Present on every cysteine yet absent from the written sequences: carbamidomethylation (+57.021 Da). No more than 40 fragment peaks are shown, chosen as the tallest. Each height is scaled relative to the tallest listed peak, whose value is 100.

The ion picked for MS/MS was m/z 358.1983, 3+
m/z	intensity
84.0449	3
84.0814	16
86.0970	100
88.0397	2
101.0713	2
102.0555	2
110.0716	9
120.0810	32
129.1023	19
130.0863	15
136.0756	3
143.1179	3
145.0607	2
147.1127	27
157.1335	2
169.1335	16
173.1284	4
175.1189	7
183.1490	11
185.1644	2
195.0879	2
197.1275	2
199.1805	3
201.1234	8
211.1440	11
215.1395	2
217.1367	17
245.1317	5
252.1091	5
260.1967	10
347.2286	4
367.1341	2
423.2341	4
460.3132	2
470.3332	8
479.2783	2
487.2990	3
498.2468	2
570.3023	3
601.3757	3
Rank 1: N(deam)GGHFVISIK [98%]
PTMs: deamidation on N1 | Formula: C49H77N13O14 | Matched intensity: 69% | Cleavages seen: 6 of 9 | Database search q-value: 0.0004 | Organism: Homo sapiens | Stretches of unproven order: G2-H4, F5-V6
Fragment annotation: y1+ = 147.1127, y2+ = 260.1967, y3+ = 347.2286, y4+ = 460.3132, y9++ = 479.2783, b4+ = 367.1341, y1-H2O+ = 129.1023, y1-NH3+ = 130.0863, a1+ = 88.0397, a2+ = 145.0607, internal IS-CO = 173.1284, internal GH = 195.0879, internal IS = 201.1234, internal GGH = 252.1091, Imm-K-NH3 = 84.0814, Imm-L/I = 86.0970, Imm-H = 110.0716, Imm-F = 120.0810

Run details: The origin of the sample is Homo sapiens. Sample details: strain: SW1710; material: cultured cells; genotype: empty vector control; health: urothelial carcinoma; medium: DMEM GlutaMAX with 10% fetal calf serum. The proteins were cleaved with trypsin. The fragmentation method was HCD, and the measurements were made on Q Exactive.